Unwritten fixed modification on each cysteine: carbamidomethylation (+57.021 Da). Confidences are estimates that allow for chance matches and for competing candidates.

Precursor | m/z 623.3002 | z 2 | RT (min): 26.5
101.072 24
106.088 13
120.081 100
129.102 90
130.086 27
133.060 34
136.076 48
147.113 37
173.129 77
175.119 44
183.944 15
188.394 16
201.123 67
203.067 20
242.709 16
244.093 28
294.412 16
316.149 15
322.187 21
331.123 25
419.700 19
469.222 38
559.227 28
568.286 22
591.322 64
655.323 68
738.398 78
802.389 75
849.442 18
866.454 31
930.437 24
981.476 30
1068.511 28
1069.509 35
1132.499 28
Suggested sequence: ISDQFSVM[Oxidation]FR (99%)
Modified residues: oxidation on M8; Chemical formula: C55H84N14O17S; Error: -0.1 ppm; Backbone bonds with an ion: 9 of 9; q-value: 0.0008; Protein match: Tubulin beta chain (H312_01776, A0A059F0J8); Protein's organism: Anncaliia algerae; Precursor neutral mass: 1244.586 Da; Residues whose order the peaks leave open: none
Peak identities:
101.072 24 Q immonium
106.088 13 ?
120.081 100 F immonium
129.102 90 ?
130.086 27 ?
133.060 34 ?
136.076 48 ?
147.113 37 ?
173.129 77 a2
175.119 44 y1
183.944 15 ?
188.394 16 ?
201.123 67 b2
203.067 20 internal SD
242.709 16 ?
244.093 28 internal DQ
294.412 16 ?
316.149 15 b3
322.187 21 y2
331.123 25 internal SDQ
419.700 19 ?
469.222 38 y3
559.227 28 ?
568.286 22 y4
591.322 64 y5-CH4SO
655.323 68 y5
738.398 78 ?
802.389 75 y6
849.442 18 ?
866.454 31 y7-CH4SO
930.437 24 y7
981.476 30 y8-CH4SO
1068.511 28 y9-CH4SO
1069.509 35 y9-CH4SO isotope
1132.499 28 y9

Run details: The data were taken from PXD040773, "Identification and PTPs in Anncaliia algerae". The sample was obtained from Anncaliia algerae. The sample: material: purified polar tubes from germinated spores; extract: total extract: 2.5% SDS with 100 mM DTT. Digestion of the proteins employed trypsin. Acquisition: HCD on Q Exactive HF.